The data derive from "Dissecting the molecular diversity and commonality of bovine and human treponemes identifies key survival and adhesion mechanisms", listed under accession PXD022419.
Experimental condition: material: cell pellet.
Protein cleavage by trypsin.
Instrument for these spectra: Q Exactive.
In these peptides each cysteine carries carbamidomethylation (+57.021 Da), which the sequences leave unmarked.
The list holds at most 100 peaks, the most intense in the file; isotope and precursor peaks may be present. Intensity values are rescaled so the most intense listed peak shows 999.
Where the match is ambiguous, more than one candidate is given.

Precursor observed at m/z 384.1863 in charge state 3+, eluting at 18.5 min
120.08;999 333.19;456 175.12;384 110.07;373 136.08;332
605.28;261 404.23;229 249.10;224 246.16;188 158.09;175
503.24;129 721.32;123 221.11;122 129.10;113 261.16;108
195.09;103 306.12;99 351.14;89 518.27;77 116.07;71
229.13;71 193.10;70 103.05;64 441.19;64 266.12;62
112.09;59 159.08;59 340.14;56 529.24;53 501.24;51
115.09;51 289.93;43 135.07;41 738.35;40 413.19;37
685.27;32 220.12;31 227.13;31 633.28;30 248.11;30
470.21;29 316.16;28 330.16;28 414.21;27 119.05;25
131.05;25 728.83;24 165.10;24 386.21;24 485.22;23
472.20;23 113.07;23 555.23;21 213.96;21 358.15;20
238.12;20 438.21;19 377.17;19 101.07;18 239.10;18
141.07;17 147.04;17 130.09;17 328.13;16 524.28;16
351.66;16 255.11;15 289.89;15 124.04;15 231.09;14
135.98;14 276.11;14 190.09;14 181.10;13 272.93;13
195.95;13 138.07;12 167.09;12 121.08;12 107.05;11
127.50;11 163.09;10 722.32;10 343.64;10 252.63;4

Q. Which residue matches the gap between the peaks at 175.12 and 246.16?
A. A difference of 71.04 is observed; it matches alanine (A), residue mass 71.04.

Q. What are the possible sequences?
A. FQHGYNASAR - 0.99

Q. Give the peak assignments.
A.
- imm Q, 101.07
- imm H, 110.07
- imm R-NH3, 112.09
- imm F, 120.08
- imm F M+1, 121.08
- imm Y, 136.08
- internal AS-H2O, 141.07
- y1-NH3, 158.09
- internal AS, 159.08
- internal HG-CO, 167.09
- y1, 175.12
- internal HG, 195.09
- y2-NH3, 229.13
- y2, 246.16
- internal QH, 266.12
- y3-NH3, 316.16
- y3, 333.19
- internal HGY, 358.15
- y4-H2O, 386.21
- y4, 404.23
- b3, 413.19
- y8^2+, 438.21
- b4, 470.21
- internal HGYN, 472.20
- y5-NH3, 501.24
- y5, 518.27
- a5, 605.28
- b5, 633.28
- y7-NH3, 721.32
- y7-NH3 M+1, 722.32
- y7, 738.35

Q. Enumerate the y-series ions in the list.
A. y1, y2, y3, y4, y5, y7 and y8.